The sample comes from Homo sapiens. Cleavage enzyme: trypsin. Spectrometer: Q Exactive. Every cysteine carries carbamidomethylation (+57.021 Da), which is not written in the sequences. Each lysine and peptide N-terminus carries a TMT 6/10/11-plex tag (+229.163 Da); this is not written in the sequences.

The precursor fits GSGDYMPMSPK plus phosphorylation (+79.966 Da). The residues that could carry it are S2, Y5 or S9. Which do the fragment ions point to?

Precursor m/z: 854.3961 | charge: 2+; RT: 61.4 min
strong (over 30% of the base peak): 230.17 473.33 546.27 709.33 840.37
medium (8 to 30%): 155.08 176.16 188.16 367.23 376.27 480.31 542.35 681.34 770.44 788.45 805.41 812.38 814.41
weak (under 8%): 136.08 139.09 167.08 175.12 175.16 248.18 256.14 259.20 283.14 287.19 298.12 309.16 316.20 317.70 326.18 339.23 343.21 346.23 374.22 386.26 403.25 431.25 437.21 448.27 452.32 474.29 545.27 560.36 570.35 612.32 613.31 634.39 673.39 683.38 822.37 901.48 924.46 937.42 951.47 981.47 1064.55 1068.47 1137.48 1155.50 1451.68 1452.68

The assignment to S9 agrees with b5 at 709.33, b6 at 840.37 and b8 at 1068.47, while the assignment to Y5 does not. For b4 at 546.27, b5 at 709.33 and b6 at 840.37, S9 gives a match and placement on S2 gives none. Result: site S9, GSGDYMPMS(+79.97)PK.

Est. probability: 99%
Fragment annotation: 136.08 [imm(Y)] | 230.17 [intact tag] | 259.20 [a1] | 287.19 [b1] | 346.23 [a2] | 374.22 [b2] | 376.27 [y1] | 403.25 [a3] | 431.25 [b3] | 473.33 [y2] | 542.35 [y3-H3PO4] | 546.27 [b4] | 673.39 [y4-H3PO4] | 681.34 [a5] | 709.33 [b5] | 770.44 [y5-H3PO4] | 805.41 [precursor-H3PO4(2+)] | 812.38 [a6] | 822.37 [b6-H2O] | 840.37 [b6] | 901.48 [y6-H3PO4] | 937.42 [b7] | 1064.55 [y7-H3PO4] | 1068.47 [b8] | 1137.48 [b9-H3PO4]